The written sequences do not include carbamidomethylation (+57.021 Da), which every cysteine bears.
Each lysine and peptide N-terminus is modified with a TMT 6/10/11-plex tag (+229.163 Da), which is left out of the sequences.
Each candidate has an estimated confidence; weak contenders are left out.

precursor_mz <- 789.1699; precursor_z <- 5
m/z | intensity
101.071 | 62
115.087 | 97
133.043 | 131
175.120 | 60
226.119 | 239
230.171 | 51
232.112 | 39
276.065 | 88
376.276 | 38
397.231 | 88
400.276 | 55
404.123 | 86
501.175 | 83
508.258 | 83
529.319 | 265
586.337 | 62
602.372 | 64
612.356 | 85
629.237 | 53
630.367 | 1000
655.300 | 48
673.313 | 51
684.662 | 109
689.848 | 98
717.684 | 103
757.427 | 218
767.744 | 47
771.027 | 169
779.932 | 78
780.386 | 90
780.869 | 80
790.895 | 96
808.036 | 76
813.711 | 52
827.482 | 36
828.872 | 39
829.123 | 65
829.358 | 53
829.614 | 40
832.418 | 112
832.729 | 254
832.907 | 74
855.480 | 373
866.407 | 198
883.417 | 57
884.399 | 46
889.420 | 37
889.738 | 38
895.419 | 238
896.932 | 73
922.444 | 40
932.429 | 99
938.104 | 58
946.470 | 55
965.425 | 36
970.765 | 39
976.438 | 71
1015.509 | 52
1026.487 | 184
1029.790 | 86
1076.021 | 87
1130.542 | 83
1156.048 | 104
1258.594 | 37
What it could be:
- GIETPQCDQSTGQCVCVEGVEGPRCDKCTR - very strong
Mods: only the fixed ones; Chemical formula: C151[13C]8H263N47[15N]2O57S5; Precursor mass error: +3.3 ppm; Species: Rattus norvegicus; Measured neutral mass: 3940.813 Da
Ion assignments: 101.071 imm Q | 133.043 imm C(cam) | 175.120 y1 | 226.119 PQ internal | 230.171 intact tag | 276.065 CD internal | 397.231 y4^2 | 400.276 b2 | 404.123 QCD internal | 501.175 PQCD internal | 529.319 b3 | 602.372 a4 | 612.356 b4-H2O | 629.237 PQCDQ internal | 630.367 b4 | 684.662 y15^3 | 689.848 y9^2 | 717.684 y16^3 | 771.027 y17^3 | 813.711 y18^3 | 827.482 a6 | 832.418 y12^2 | 832.729 y19^3 | 855.480 b6 | 866.407 y20^3 | 895.419 y21^3 | 896.932 y13^2 | 938.104 y22^3 | 946.470 y14^2 | 976.438 y23^3 | 1015.509 b7 | 1026.487 y15^2 | 1029.790 y24^3 | 1076.021 y16^2 | 1130.542 b8 | 1156.048 y17^2 | 1258.594 b9

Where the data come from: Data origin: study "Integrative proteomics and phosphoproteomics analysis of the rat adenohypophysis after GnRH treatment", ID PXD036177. Organism of origin: Rattus norvegicus. Recorded for this sample: material: adenohypophysis; multiplexed conditions: negative control and GnRH (gonadorelin) treated. Peptides were generated by digestion with trypsin. Fragmentation was carried out by HCD, with Q Exactive HF as the instrument.